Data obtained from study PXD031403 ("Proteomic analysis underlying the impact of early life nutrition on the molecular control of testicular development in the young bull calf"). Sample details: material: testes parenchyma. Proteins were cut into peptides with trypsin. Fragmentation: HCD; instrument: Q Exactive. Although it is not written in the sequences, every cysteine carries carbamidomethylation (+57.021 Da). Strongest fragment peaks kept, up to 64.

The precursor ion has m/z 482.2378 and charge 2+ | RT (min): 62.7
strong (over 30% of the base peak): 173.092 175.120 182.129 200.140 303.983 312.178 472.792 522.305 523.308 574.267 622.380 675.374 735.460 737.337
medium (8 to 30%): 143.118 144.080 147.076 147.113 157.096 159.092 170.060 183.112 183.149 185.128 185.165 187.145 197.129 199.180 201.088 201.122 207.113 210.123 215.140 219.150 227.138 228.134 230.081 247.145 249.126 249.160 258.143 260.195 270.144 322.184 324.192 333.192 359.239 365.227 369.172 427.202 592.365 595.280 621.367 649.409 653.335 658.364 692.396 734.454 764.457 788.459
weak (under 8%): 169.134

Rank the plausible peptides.
(+42.01)-ALYFDHR 99%

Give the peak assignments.
y(1) = 175.120; b(2) = 227.138; y(2) = 312.178; y(5)(2+) = 369.172; y(3) = 427.202; y(4) = 574.267; y(5) = 737.337

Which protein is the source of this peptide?
Intraflagellar transport protein 140 homolog (IFT140, E1B860), residues 2 to 8.